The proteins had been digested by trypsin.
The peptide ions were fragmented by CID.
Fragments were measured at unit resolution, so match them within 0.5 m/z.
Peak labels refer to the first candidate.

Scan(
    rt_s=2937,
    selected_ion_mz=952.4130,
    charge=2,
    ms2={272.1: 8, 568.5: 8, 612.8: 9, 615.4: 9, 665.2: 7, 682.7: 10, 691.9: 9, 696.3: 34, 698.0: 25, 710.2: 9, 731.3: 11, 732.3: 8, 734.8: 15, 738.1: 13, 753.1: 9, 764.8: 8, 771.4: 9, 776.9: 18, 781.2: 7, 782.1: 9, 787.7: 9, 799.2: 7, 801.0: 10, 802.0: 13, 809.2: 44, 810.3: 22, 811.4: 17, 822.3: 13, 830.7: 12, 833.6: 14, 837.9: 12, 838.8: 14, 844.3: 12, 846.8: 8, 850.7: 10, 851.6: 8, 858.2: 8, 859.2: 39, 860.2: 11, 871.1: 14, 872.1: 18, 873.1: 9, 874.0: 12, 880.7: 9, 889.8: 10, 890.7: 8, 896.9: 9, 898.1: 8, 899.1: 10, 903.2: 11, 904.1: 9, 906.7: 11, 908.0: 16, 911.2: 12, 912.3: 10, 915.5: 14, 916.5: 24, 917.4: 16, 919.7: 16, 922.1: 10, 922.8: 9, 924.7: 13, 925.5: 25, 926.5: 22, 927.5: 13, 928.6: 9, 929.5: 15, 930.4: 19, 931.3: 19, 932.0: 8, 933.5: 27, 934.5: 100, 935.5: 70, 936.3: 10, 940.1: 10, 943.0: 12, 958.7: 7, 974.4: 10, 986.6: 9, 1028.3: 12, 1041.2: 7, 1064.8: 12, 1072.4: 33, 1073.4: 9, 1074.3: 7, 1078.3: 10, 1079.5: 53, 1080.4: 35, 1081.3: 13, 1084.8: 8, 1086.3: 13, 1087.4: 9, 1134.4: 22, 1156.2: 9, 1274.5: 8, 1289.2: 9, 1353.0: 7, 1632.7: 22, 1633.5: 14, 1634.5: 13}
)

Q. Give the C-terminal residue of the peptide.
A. Arginine, i.e. R.

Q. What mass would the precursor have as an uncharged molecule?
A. 1902.811 Da, i.e. (m/z − 1.00728) × 2.

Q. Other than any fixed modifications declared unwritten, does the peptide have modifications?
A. No modifications to list.

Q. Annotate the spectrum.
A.
- y2, 272.1
- y6, 731.3
- y8, 859.2
- y9, 930.4
- y11, 1134.4
- y15++, 781.2
- b9, 974.4
- b16, 1632.7
- b7-NH3, 753.1
- b8-H2O, 809.2
- b10-NH3, 1028.3
- a8, 799.2
- y8 isotope, 860.2
- b16 isotope, 1633.5

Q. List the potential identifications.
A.
1. VENSGPWGFAGANDDDPR (99%)